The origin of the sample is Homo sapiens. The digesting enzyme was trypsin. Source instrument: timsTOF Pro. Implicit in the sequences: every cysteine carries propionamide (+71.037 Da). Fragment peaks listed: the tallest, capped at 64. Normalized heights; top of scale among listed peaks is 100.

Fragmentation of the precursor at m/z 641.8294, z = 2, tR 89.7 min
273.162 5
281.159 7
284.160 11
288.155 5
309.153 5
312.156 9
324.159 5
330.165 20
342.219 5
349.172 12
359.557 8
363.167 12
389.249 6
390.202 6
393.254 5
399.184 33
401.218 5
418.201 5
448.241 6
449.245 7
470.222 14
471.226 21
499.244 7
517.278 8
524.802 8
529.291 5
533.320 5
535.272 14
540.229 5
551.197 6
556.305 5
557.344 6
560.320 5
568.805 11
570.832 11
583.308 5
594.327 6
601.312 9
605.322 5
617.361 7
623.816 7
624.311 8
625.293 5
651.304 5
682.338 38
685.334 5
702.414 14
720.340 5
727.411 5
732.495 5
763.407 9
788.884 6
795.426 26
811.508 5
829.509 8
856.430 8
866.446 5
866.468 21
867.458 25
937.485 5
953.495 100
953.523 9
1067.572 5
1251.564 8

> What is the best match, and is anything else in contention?
#1 (ac)-SSLSALFSVSDK (confident)

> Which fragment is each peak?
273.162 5 unassigned
281.159 7 unassigned
284.160 11 unassigned
288.155 5 int SLS
309.153 5 unassigned
312.156 9 b3-H2O
324.159 5 unassigned
330.165 20 b3
342.219 5 unassigned
349.172 12 y3
359.557 8 unassigned
363.167 12 unassigned
389.249 6 unassigned
390.202 6 unassigned
393.254 5 unassigned
399.184 33 b4-H2O
401.218 5 unassigned
418.201 5 unassigned
448.241 6 y4
449.245 7 unassigned
470.222 14 b5-H2O
471.226 21 unassigned
499.244 7 unassigned
517.278 8 unassigned
524.802 8 unassigned
529.291 5 unassigned
533.320 5 unassigned
535.272 14 y5
540.229 5 unassigned
551.197 6 unassigned
556.305 5 unassigned
557.344 6 unassigned
560.320 5 unassigned
568.805 11 unassigned
570.832 11 unassigned
583.308 5 b6-H2O
594.327 6 unassigned
601.312 9 unassigned
605.322 5 unassigned
617.361 7 unassigned
623.816 7 unassigned
624.311 8 unassigned
625.293 5 unassigned
651.304 5 unassigned
682.338 38 y6
685.334 5 unassigned
702.414 14 unassigned
720.340 5 unassigned
727.411 5 unassigned
732.495 5 unassigned
763.407 9 unassigned
788.884 6 unassigned
795.426 26 y7
811.508 5 unassigned
829.509 8 unassigned
856.430 8 unassigned
866.446 5 unassigned
866.468 21 y8
867.458 25 unassigned
937.485 5 unassigned
953.495 100 y9
953.523 9 unassigned
1067.572 5 unassigned
1251.564 8 unassigned

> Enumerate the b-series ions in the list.
b3.